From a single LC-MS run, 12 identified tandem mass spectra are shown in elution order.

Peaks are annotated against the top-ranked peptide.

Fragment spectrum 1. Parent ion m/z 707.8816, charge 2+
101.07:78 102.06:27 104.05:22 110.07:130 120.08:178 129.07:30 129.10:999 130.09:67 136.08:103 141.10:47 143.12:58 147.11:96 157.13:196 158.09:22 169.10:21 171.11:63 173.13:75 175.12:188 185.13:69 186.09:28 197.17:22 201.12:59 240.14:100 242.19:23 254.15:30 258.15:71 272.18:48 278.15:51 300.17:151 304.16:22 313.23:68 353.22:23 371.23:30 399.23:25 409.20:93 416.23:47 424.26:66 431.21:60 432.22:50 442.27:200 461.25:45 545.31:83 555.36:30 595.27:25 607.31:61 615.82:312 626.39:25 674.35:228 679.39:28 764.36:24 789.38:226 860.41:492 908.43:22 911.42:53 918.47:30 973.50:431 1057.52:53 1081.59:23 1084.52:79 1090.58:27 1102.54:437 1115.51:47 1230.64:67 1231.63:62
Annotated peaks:
- 175.12: y1
- 304.16: y2
- 432.22: y3
- 545.31: y4
- 674.35: y5
- 789.38: y6
- 860.41: y7
- 973.50: y8
- 1102.54: y9
- 1230.64: y10
- 615.82: y10^2
- 185.13: b2
- 313.23: b3
- 442.27: b4
- 555.36: b5
- 626.39: b6
- 158.09: y1-17
- 1084.52: y9-18
- 607.31: y10-17^2
- 424.26: b4-18
- 157.13: a2
- 240.14: internal KE-18
- 242.19: internal LK
- 258.15: internal KE
- 353.22: internal LKE-18
- 371.23: internal LKE
- 101.07: imm(Q)
- 102.06: imm(E)
Top candidate: ALKELADELQER - confident, 99%
Modified residues: none

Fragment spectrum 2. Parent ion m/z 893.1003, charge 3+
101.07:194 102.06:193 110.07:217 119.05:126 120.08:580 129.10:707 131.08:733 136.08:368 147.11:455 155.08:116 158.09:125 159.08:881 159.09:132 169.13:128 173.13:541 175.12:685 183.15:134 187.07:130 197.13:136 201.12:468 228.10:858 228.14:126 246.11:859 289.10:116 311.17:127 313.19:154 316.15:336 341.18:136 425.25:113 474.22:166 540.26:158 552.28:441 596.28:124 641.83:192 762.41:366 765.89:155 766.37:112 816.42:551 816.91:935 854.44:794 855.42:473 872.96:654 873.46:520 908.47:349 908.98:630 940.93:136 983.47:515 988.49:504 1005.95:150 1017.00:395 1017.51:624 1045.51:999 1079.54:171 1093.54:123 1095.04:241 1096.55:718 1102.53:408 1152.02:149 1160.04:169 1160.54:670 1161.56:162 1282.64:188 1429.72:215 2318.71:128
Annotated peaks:
- 175.12: y1
- 540.26: y4
- 854.44: y7
- 983.47: y8
- 1096.55: y9
- 1282.64: y11
- 641.83: y11^2
- 1429.72: y12
- 765.89: y13^2
- 816.42: y14^2
- 872.96: y15^2
- 908.47: y16^2
- 988.49: y17^2
- 1017.00: y18^2
- 1045.51: y19^2
- 1102.53: y20^2
- 1160.04: y21^2
- 159.08: b2
- 246.11: b3
- 474.22: b5
- 158.09: y1-17
- 1079.54: y9-17
- 1093.54: y20-18^2
- 228.10: b3-18
- 341.18: b4-18
- 131.08: a2
- 173.13: internal SL-28
- 187.07: internal EG
- 201.12: internal SL
- 289.10: internal GC(+57.02)A
- 316.15: internal SLD
- 102.06: imm(E)
- 110.07: imm(H)
- 120.08: imm(F)
- 816.91: y14^2 M+1
- 908.98: y16^2 M+1
- 1017.51: y18^2 M+1
Top candidate: SASLDNGGC(+57.02)ALTTFSVLEGEKNNHR - confident, 99%
Modified residues: carbamidomethylation on C9

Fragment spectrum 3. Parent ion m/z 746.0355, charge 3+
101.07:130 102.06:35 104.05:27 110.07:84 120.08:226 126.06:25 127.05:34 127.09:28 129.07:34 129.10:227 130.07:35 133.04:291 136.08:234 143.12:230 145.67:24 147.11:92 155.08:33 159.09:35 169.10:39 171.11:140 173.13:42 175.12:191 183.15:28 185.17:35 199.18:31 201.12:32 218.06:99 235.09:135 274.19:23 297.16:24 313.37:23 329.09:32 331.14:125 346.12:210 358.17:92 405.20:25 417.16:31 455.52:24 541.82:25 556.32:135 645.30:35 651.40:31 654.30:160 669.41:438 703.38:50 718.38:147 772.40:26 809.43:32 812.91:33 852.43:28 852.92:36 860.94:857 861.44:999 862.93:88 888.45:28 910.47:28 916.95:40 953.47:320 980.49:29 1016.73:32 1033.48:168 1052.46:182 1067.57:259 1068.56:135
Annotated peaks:
- 175.12: y1
- 556.32: y5
- 669.41: y6
- 1067.57: y9
- 718.38: y12^2
- 860.94: y15^2
- 953.47: y17^2
- 1033.48: y18^2
- 171.11: b2
- 331.14: b3
- 143.12: a2
- 127.09: internal PG-28
- 155.08: internal PG
- 218.06: internal C(+57.02)G
- 346.12: internal C(+57.02)GQ
- 654.30: internal PGMPRD
- 101.07: imm(Q)
- 104.05: imm(M)
- 133.04: imm(C(cam))
- 159.09: imm(W)
- 861.44: y15^2 M+1
Top candidate: AVC(+57.02)GQPGMPRDPWDLPVGQR - fairly confident, 90%
Modified residues: carbamidomethylation on C3

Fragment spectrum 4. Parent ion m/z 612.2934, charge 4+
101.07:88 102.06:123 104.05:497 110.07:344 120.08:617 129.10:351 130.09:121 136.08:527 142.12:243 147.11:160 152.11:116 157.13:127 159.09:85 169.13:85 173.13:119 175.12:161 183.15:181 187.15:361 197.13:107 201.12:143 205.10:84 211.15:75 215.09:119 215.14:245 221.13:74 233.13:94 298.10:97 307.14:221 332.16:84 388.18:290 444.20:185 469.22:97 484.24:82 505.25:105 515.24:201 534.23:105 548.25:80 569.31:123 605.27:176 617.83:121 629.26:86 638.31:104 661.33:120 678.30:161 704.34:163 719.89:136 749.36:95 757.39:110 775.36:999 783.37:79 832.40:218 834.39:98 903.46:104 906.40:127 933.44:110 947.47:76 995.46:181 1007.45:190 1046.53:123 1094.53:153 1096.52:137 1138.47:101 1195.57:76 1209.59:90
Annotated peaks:
- 147.11: y1
- 307.14: y2
- 444.20: y3
- 515.24: y4
- 678.30: y5
- 775.36: y6
- 388.18: y6^2
- 906.40: y7
- 1007.45: y8
- 215.14: b2
- 1046.53: b9
- 1209.59: b10
- 129.10: y1-18
- 130.09: y1-17
- 197.13: b2-18
- 187.15: a2
- 298.10: internal HC(+57.02)
- 332.16: internal VMT
- 469.22: internal PYAH
- 629.26: internal PYAHC(+57.02)
- 102.06: imm(E)
- 104.05: imm(M)
- 110.07: imm(H)
- 120.08: imm(F)
- 136.08: imm(Y)
Top candidate: LTFLNRGEDYVMTMPYAHC(+57.02)K - confident, 99%
Modified residues: carbamidomethylation on C19

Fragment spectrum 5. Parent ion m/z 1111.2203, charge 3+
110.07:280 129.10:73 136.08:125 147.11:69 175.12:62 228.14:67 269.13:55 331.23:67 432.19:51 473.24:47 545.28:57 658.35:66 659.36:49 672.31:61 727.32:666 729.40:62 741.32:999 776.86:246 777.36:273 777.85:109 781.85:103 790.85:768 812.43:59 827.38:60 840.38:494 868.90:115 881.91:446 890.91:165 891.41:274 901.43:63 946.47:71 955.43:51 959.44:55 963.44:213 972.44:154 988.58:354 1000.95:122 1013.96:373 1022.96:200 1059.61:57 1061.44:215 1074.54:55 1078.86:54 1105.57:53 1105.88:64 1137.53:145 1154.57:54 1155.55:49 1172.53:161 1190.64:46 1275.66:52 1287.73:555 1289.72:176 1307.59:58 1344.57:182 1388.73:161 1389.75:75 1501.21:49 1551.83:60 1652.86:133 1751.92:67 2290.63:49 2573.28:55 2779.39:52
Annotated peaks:
- 147.11: y1
- 331.23: y3
- 988.58: y9
- 1059.61: y10
- 1190.64: y11
- 1287.73: y12
- 1551.83: y14
- 1652.86: y15
- 1751.92: y16
- 228.14: b2
- 901.43: b7
- 1061.44: b8
- 1344.57: b11
- 741.32: b12^2
- 790.85: b13^2
- 840.38: b14^2
- 890.91: b15^2
- 972.44: b16^2
- 1022.96: b17^2
- 1172.53: b20^2
- 1501.21: b26^2
- 129.10: y1-18
- 781.85: b13-18^2
- 881.91: b15-18^2
- 963.44: b16-18^2
- 1013.96: b17-18^2
- 269.13: internal PGN
- 432.19: internal PGNY
- 545.28: internal PGNYL
- 110.07: imm(H)
- 136.08: imm(Y)
- 891.41: b15^2 M+1
Top candidate: VQLDC(+57.02)REC(+57.02)PEGHVVTYTPMAPGNYLIAIK - confident, 99%
Modified residues: carbamidomethylation on C5 and carbamidomethylation on C8

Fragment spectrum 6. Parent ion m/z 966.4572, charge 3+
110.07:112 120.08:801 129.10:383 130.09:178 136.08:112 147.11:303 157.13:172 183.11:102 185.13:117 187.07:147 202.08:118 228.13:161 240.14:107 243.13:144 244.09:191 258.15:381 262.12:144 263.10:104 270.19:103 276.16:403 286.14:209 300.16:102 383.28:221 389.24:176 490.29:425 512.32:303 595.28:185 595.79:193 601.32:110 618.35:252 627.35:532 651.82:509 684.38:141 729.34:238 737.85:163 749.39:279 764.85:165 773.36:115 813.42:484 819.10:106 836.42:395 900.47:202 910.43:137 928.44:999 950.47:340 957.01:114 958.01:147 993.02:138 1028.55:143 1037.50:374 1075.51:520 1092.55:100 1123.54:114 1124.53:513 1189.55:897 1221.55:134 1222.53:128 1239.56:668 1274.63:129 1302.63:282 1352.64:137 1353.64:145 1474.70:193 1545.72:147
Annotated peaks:
- 147.11: y1
- 276.16: y2
- 389.24: y3
- 490.29: y4
- 618.35: y5
- 749.39: y6
- 836.42: y7
- 950.47: y8
- 1037.50: y9
- 1124.53: y10
- 1239.56: y11
- 1352.64: y12
- 270.19: b2
- 383.28: b3
- 512.32: b4
- 627.35: b5
- 684.38: b6
- 813.42: b7
- 928.44: b8
- 1075.51: b9
- 1189.55: b10
- 595.28: b10^2
- 1302.63: b11
- 651.82: b11^2
- 1474.70: b13
- 737.85: b13^2
- 1545.72: b14
- 773.36: b14^2
- 129.10: y1-18
- 130.09: y1-17
- 258.15: y2-18
- 601.32: y5-17
- 1221.55: y11-18
- 1222.53: y11-17
- 910.43: b8-18
- 729.34: b13-17^2
- 764.85: b14-17^2
- 1274.63: a11
- 157.13: internal AL-28
- 185.13: internal AL
- 187.07: internal GE
- 202.08: internal SN
- 228.13: internal NL
- 243.13: internal LE
- 244.09: internal GDA
- 262.12: internal FN
- 263.10: internal DF
- 286.14: internal LGD
- 300.16: internal DAL
- 120.08: imm(F)
- 595.79: b10^2 M+1
- 1353.64: y12 M+1
Top candidate: RLLEDGEDFNLGDALDSSNSMQTIQ(+0.98)K - confident, 99%
Modified residues: deamidation on Q25

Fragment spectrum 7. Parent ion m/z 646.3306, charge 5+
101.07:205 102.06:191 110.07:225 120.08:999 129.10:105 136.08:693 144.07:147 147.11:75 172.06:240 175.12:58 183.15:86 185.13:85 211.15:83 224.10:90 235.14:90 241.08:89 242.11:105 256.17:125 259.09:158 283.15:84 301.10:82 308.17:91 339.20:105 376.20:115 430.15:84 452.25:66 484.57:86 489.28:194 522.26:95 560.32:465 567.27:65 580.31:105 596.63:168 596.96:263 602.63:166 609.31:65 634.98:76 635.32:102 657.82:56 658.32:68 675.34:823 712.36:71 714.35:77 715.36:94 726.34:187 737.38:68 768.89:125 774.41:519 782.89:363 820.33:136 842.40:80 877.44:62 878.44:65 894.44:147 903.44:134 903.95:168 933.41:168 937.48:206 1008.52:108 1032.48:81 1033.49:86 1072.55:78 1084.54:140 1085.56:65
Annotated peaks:
- 175.12: y1
- 376.20: y3
- 489.28: y4
- 560.32: y5
- 675.34: y6
- 774.41: y7
- 937.48: y8
- 1084.54: y9
- 308.17: b3
- 567.27: b5
- 737.38: b7
- 657.82: b12^2
- 726.34: b13^2
- 484.57: b13^3
- 782.89: b14^2
- 522.26: b14^3
- 903.44: b17^2
- 602.63: b17^3
- 634.98: b18^3
- 1008.52: b19^2
- 1072.55: b20^2
- 715.36: b20^3
- 658.32: y6-17
- 894.44: b17-18^2
- 183.15: internal IP-28
- 185.13: internal AI
- 211.15: internal IP
- 224.10: internal PGS-18
- 242.11: internal PGS
- 339.20: internal PLQ
- 452.25: internal PGSPL
- 580.31: internal PGSPLQ
- 101.07: imm(Q)
- 110.07: imm(H)
- 120.08: imm(F)
- 136.08: imm(Y)
- 635.32: b18^3 M+1
- 903.95: b17^2 M+1
Top candidate: GLHQMGIKYDGNHIPGSPLQFYVDAINSR - confident, 99%
Modified residues: none

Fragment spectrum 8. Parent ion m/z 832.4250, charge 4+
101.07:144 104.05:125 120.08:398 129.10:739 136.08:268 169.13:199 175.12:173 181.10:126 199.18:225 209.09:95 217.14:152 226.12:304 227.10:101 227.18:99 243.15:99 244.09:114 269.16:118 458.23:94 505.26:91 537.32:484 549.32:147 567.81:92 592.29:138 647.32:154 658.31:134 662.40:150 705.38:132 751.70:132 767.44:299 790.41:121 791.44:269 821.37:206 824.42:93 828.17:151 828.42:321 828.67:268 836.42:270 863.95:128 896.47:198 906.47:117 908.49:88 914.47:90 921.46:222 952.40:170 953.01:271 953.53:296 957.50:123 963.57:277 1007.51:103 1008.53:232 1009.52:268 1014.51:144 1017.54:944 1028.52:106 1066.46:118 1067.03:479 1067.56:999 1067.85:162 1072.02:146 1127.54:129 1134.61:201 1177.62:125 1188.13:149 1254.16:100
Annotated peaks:
- 175.12: y1
- 549.32: y4
- 662.40: y5
- 791.44: y6
- 906.47: y7
- 1007.51: y8
- 1177.62: y10
- 896.47: y15^2
- 953.01: y16^2
- 1017.54: y17^2
- 1188.13: y20^2
- 1028.52: y26^3
- 458.23: b4
- 658.31: b6
- 821.37: b7
- 952.40: b8
- 1066.46: b9
- 647.32: b11^2
- 1008.53: y17-18^2
- 226.12: b2-18
- 227.10: b2-17
- 1067.03: b18-17^2
- 828.17: parent-17^4
- 243.15: internal NK
- 104.05: imm(M)
- 120.08: imm(F)
- 136.08: imm(Y)
- 828.42: parent-17^4 M+1
- 828.67: parent-17^4 M+2
Top candidate: KDVDEAYMNKVELESRLEGLTDEINFLR - confident, 99%
Modified residues: none

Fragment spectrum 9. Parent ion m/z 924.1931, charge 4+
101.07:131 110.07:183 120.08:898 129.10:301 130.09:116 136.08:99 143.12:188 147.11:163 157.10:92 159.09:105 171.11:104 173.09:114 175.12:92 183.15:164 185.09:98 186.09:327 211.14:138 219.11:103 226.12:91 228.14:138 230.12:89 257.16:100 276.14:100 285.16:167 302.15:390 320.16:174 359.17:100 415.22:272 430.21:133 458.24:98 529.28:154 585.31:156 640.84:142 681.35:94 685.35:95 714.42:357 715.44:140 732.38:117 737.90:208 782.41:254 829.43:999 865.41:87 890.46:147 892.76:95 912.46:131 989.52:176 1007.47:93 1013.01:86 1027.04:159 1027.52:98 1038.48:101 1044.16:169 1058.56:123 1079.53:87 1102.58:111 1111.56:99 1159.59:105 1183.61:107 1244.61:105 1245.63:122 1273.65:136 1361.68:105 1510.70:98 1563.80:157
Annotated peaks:
- 147.11: y1
- 714.42: y7
- 1058.56: y10
- 1273.65: y12
- 1013.01: y18^2
- 1244.61: y22^2
- 173.09: b2
- 320.16: b3
- 129.10: y1-18
- 130.09: y1-17
- 685.35: y13-17^2
- 302.15: b3-18
- 430.21: b5-18
- 529.28: b6-18
- 143.12: internal AV-28
- 157.10: internal GV
- 171.11: internal AV
- 186.09: internal GQ
- 219.11: internal FA
- 228.14: internal VQ
- 230.12: internal QT
- 276.14: internal QF
- 285.16: internal GVQ
- 101.07: imm(Q)
- 110.07: imm(H)
- 120.08: imm(F)
- 159.09: imm(W)
Top candidate: ATFAGVQTEDWGQFMHIC(+57.02)DIINTTQDGPKDAVK - fairly confident, 90%
Modified residues: carbamidomethylation on C18

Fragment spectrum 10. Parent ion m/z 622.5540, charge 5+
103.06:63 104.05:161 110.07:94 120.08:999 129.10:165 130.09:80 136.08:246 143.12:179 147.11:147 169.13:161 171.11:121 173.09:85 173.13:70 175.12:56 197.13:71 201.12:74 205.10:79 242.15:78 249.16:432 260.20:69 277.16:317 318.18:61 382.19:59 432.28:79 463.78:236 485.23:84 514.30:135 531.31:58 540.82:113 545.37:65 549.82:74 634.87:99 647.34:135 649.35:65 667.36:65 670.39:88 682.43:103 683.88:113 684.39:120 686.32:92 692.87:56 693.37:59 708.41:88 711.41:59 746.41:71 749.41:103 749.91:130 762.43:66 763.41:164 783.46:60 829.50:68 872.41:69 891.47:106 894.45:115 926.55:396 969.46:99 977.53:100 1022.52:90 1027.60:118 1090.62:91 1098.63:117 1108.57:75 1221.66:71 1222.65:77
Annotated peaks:
- 147.11: y1
- 260.20: y2
- 432.28: y4
- 545.37: y5
- 682.43: y6
- 829.50: y7
- 926.55: y8
- 463.78: y8^2
- 1027.60: y9
- 514.30: y9^2
- 1098.63: y10
- 549.82: y10^2
- 634.87: y12^2
- 708.41: y13^2
- 277.16: b2
- 683.88: b11^2
- 749.41: b12^2
- 129.10: y1-18
- 130.09: y1-17
- 540.82: y10-18^2
- 249.16: a2
- 143.12: internal GI-28
- 169.13: internal PV-28
- 171.11: internal GI
- 173.09: internal AT
- 173.13: internal TV-28
- 197.13: internal PV
- 201.12: internal TV
- 205.10: internal FG
- 242.15: internal GIA
- 318.18: internal FGI
- 382.19: internal PFH
- 667.36: internal PFHIAT
- 104.05: imm(M)
- 110.07: imm(H)
- 120.08: imm(F)
- 136.08: imm(Y)
- 684.39: b11^2 M+1
- 749.91: b12^2 M+1
Top candidate: IYIDKKYETVIMPVFGIATPFHIATIK - confident, 99%
Modified residues: none

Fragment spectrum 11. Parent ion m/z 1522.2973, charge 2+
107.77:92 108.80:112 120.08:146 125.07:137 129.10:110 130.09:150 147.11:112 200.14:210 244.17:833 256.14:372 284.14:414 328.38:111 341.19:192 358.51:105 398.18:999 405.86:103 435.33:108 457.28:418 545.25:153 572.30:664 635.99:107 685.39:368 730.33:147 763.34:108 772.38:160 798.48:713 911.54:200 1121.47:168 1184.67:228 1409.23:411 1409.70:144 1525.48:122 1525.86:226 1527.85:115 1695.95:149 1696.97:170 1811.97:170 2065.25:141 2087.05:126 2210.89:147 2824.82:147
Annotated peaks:
- 147.11: y1
- 244.17: y2
- 457.28: y4
- 572.30: y5
- 685.39: y6
- 798.48: y7
- 911.54: y8
- 1184.67: y10
- 1525.86: y13
- 1695.95: y15
- 772.38: b6
- 129.10: y1-18
- 130.09: y1-17
- 341.19: y3-17
- 200.14: a2
- 256.14: internal PW-28
- 284.14: internal PW
- 398.18: internal PWN
- 545.25: internal PWNF
- 730.33: internal PWNFGQ
- 120.08: imm(F)
Top candidate: NIPWNFGQFEDGILDIC(+57.02)LILLDVNPK - fairly confident, 90%
Modified residues: carbamidomethylation on C17

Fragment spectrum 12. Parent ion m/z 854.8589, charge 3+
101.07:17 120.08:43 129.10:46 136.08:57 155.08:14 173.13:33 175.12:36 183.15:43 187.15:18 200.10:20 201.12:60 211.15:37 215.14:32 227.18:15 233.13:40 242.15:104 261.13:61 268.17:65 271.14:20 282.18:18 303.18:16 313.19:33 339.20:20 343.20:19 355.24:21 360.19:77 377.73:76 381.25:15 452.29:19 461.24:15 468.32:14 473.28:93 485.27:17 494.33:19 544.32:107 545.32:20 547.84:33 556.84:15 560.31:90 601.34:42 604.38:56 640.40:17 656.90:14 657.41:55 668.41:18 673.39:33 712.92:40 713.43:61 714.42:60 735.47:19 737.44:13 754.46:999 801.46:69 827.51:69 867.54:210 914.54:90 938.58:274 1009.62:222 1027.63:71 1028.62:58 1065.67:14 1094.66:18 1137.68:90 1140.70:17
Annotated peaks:
- 175.12: y1
- 303.18: y3
- 473.28: y5
- 544.32: y6
- 657.41: y7
- 754.46: y8
- 377.73: y8^2
- 867.54: y9
- 938.58: y10
- 1009.62: y11
- 1137.68: y12
- 201.12: b2
- 461.24: b4
- 560.31: b5
- 673.39: b6
- 801.46: b7
- 914.54: b8
- 1027.63: b9
- 1140.70: b10
- 173.13: a2
- 183.15: internal LP-28
- 187.15: internal TL-28
- 200.10: internal QA
- 211.15: internal LP
- 215.14: internal TL
- 227.18: internal LL
- 233.13: internal PY-28
- 242.15: internal LQ
- 261.13: internal PY
- 271.14: internal QAA
- 282.18: internal ALP
- 313.19: internal LQA
- 339.20: internal PLAG
- 343.20: internal TLQ
- 355.24: internal LQL
- 360.19: internal PYV
- 452.29: internal PLAGL
- 468.32: internal LQLL
- 601.34: internal PYVLQ
- 714.42: internal PYVLQL
- 101.07: imm(Q)
- 136.08: imm(Y)
Top candidate: ISPYVLQLLLATLQAALPLAGLAGR - confident, 99%
Modified residues: none

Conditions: The sample under study is from Homo sapiens. Experimental condition: material: cell line; strain: OVCA433. Proteins were cut into peptides with trypsin. How were the ions fragmented? By HCD.